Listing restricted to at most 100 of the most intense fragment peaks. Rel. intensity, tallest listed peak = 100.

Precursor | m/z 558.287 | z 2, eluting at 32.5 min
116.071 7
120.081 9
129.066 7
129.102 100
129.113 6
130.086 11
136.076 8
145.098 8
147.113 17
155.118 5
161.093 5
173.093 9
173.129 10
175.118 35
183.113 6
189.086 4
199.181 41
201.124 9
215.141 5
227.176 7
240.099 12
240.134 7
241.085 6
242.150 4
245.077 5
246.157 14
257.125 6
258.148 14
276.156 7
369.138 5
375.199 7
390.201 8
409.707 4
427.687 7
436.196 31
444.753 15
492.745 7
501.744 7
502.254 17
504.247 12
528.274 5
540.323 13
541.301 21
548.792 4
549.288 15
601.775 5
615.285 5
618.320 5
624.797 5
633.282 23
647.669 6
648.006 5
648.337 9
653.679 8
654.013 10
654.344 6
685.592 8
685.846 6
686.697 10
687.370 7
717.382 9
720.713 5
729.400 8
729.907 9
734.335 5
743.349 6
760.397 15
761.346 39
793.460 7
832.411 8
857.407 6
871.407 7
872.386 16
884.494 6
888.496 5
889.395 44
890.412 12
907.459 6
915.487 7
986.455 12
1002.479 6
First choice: LLQQEEEAR (0.99)
Chemical formula: C46H78N14O18
Intensity explained: 35%
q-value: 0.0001
Measured neutral mass: 1114.559 Da
Stretches of unproven order: none
Fragment annotation: immonium R at 129.113, y1 at 175.118, a2 at 199.181, b2 at 227.176, y2 at 246.157, y3 at 375.199, y7-H2O 2+ at 436.196, y8-H2O 2+ at 492.745, y8 2+ at 501.744, y4 at 504.247, p-H2O 2+ at 549.288, y5-H2O at 615.285, y5 at 633.282, y6 at 761.346, y7-H2O at 871.407, y7-NH3 at 872.386, y7 at 889.395, y8 at 1002.479

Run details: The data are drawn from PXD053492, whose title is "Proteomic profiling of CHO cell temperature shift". Taxonomy: Cricetulus griseus. Sample conditions: strain: CHO-K1 (monoclonal antibody producing); material: cells; medium: SFM-II; treatment: temperature shift to 31 °C. For digestion, trypsin was used. Measured on Orbitrap Eclipse (HCD).